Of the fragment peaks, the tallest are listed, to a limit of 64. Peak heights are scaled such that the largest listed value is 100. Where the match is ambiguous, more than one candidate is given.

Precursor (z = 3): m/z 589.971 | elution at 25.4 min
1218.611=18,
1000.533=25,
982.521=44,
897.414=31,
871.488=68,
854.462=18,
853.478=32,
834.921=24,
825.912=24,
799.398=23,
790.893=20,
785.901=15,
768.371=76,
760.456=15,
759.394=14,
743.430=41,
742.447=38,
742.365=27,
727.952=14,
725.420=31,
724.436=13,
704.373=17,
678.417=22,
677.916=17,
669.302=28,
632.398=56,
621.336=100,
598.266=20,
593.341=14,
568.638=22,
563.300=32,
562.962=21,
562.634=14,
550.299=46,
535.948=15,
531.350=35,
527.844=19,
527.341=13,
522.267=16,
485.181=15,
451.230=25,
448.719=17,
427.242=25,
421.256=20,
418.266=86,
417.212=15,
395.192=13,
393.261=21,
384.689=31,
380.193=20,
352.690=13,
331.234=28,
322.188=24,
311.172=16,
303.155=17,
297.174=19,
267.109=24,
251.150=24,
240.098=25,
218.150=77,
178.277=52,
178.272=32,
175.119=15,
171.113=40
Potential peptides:
1. VAIHEAM(ox)EQ(-nh3)QTISIAK [70%]
Precursor neutral mass: 1766.891 Da
Fragment assignments: 621.336 [b6], 418.266 [y4], 218.150 [y2], 768.371 [b7], 871.488 [y8], 632.398 [y6], 550.299 [b5], 982.521 [y9-H2O], 743.430 [y7-NH3], 171.113 [b2], 742.447 [y7-H2O], 531.350 [y5], 853.478 [y8-H2O], 384.689 [b7(2+)], 897.414 [b8], 331.234 [y3], 427.242 [y8-H2O(2+)], 240.098 [internal Q(-nh3)Q], 1000.533 [y9], 451.230 [internal AIHE], 322.188 [internal AIH], 825.912 [y15-H2O(2+)], 251.150 [internal IH], 267.109 [internal HE], 834.921 [y15(2+)], 799.398 [y14(2+)], 568.638 [p-CH4SO(3+)], 393.261 [a4], 421.256 [b4], 790.893 [y14-NH3(2+)], 380.193 [internal IHE], 854.462 [y8-NH3], 1218.611 [y11], 704.373 [b7-CH4SO], 311.172 [b6(2+)], 485.181 [internal HEAM(ox)], 760.456 [y7], 593.341 [a6]

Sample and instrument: organism=Saccharomyces cerevisiae. Experimental condition: run type: fraction series; material: purified MCM2-7 double hexamer-Sld3/Sld7 protein complex; treatment: BS3 crosslinking; dose: 5 mM BS3; extract: tryptic peptides, size exclusion enriched crosslinked peptides; fraction: SEC fraction 9. Digestion protease: trypsin. Which instrument? Orbitrap Fusion Lumos.